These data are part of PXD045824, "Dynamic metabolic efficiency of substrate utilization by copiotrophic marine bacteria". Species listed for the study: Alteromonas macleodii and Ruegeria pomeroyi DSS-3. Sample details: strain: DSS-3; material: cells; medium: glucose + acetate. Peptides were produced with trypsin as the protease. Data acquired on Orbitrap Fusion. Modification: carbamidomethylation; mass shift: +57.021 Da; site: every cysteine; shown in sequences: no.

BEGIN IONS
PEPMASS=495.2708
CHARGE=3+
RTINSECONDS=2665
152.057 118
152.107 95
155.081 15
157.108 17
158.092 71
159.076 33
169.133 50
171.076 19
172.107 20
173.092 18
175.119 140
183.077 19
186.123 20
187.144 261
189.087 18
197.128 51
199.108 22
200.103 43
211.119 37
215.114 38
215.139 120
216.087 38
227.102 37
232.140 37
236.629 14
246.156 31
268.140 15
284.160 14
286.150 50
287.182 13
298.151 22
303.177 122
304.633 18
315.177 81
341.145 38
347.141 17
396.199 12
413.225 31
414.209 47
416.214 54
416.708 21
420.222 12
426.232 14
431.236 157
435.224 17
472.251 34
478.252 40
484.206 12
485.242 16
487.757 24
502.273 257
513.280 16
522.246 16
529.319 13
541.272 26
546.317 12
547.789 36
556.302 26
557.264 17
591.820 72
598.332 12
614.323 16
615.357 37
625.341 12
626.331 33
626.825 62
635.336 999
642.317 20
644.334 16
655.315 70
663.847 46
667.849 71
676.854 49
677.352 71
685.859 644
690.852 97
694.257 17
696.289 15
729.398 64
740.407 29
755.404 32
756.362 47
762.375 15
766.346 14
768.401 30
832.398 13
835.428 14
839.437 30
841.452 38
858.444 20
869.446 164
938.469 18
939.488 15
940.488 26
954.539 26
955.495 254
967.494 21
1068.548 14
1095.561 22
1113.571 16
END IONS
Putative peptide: LTSARPENIAQAGR
How sure: very strong
Theoretical neutral mass: 1482.7903 Da; Mass error: +0.2 ppm; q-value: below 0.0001; Source protein: tRNA uridine 5-carboxymethylaminomethyl modification enzyme MnmG (mnmG, Q5LWF3); Residues: 584-597; Organism: Ruegeria pomeroyi; Observed mass: 1482.791 Da
Marked peaks: y1 +R at 175.119, y2 +G at 232.140, y3 +A at 303.177, y4 +Q at 431.236, y5 +A at 502.273, y6 +I at 615.357, y7 +N at 729.398, y8 +E at 858.444, y9 +P at 955.495, y9^2+ at 478.252, y10^2+ +R at 556.302, y11^2+ +A at 591.820, y12^2+ +S at 635.336, y13^2+ +T at 685.859, b2 +LT at 215.139, b7 at 755.404, b8 +N at 869.446, b8^2+ at 435.224, y1-18 at 157.108, y1-17 at 158.092, y2-17 at 215.114, y3-17 at 286.150, y4-18 at 413.225, y4-17 at 414.209, y5-17 at 485.242, y6-17 at 598.332, y9-17 at 938.469, y10-17^2+ at 547.789, y12-18^2+ at 626.331, y13-18^2+ at 676.854, y13-17^2+ at 677.352, b2-18 at 197.128, b3-18 at 284.160, a2 at 187.144, a8 at 841.452, int(SA) at 159.076, int(TS-18) at 171.076, int(AQ-28) at 172.107, int(TS) at 189.087, int(PE-28) at 199.108, int(AQ) at 200.103, int(PE) at 227.102, int(SAR) at 315.177, int(PEN) at 341.145